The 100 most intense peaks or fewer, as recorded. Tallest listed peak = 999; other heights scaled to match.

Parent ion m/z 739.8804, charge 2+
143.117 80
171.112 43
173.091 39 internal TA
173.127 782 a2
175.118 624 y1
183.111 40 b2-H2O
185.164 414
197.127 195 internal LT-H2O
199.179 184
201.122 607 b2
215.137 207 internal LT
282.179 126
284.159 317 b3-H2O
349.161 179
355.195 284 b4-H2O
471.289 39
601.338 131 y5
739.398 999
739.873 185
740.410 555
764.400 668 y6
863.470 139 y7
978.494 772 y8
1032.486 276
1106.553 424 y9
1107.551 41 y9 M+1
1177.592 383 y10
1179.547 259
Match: SLTAQDVYNNVVR, 0.99
Modified residues: none; Formula: C63H103N19O22; Precursor error: -4.2 ppm; Matched intensity: 63%; Backbone bonds with an ion: 8 of 12; Specificity: one end was not made by the enzyme

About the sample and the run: Ancient dental calculus from individuals of the western Eurasian steppe, from the Eneolithic to the Late Bronze Age, was analysed by shotgun palaeoproteomics. The aim was to detect dietary milk proteins and their animal source, and to test whether dairying began at the start of the Early Bronze Age. Each run is one individual's calculus extract. Conditions of this sample: organism: Homo sapiens; material: dental calculus (ancient). Cleavage enzyme: trypsin. Note that the instrument was Q Exactive HF.